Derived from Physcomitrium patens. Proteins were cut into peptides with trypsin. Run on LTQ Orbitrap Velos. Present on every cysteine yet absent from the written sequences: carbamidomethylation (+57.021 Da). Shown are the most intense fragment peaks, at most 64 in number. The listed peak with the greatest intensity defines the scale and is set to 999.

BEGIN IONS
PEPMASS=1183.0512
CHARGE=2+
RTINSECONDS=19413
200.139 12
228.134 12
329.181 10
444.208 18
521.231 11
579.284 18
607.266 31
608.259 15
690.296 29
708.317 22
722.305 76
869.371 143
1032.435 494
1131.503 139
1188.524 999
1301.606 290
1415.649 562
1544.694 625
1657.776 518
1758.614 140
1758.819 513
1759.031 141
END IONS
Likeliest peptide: NLTDYTLENLGVYFNSGSSDR
ID confidence: high, 99%
Modified residues: none
Mass error: +0.4 ppm
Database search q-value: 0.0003
Fragment matches: 200.14 -> a2 | 228.13 -> b2 | 329.18 -> b3 | 444.21 -> b4 | 521.23 -> y5 | 607.27 -> b5 | 608.26 -> y6 | 708.32 -> b6 | 722.31 -> y7 | 869.37 -> y8 | 1032.44 -> y9 | 1131.50 -> y10 | 1188.52 -> y11 | 1301.61 -> y12 | 1415.65 -> y13 | 1544.69 -> y14 | 1657.78 -> y15 | 1758.82 -> y16